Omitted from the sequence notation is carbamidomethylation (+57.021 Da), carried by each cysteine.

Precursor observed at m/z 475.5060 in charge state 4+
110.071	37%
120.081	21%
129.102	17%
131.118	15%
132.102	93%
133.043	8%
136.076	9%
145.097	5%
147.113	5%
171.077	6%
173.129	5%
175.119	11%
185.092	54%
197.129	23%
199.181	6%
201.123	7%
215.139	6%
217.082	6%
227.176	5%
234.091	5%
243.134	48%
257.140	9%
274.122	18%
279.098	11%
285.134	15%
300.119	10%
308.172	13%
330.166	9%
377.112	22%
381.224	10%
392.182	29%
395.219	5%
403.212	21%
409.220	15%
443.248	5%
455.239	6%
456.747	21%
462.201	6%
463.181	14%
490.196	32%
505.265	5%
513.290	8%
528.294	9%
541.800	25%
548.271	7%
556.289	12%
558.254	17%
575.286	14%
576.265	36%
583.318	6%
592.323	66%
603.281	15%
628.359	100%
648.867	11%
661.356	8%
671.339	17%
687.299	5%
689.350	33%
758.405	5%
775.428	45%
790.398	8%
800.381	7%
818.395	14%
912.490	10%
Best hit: LCTDLITGLHFPKPMR [99%]
Chemical formula: C85H139N23O22S2
Theoretical neutral mass: 1897.9906 Da
Explained intensity: 48%
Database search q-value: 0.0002
Observed mass: 1897.995 Da
Order taken from the database: L1-C2, T3-D4, P12-K13, P14-M15
Ion assignments: {"y(5)": 628.36, "y(10)^2": 592.32, "y(6)": 775.43, "imm(H)": 110.07, "b(4)": 490.20, "y(9)^2": 541.80, "int. CTD": 377.11, "y(3)": 403.21, "y(7)^2": 456.75, "imm(F)": 120.08, "b(2)": 274.12, "b(5)": 603.28, "int. TGLH": 409.22, "a(5)": 575.29, "int. GLH": 308.17, "y(1)": 175.12, "y(11)^2": 648.87, "y(7)": 912.49, "int. TDL": 330.17, "y(8)^2": 513.29, "imm(C(cam))": 133.04, "int. GLHF": 455.24, "a(4)": 462.20, "y(10)-H2O^2": 583.32, "y(10)^3": 395.22, "y(6)-NH3": 758.41, "int. TDLI": 443.25}

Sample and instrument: Protein cleavage by trypsin. Spectra were recorded on Orbitrap Exploris 480 using HCD fragmentation.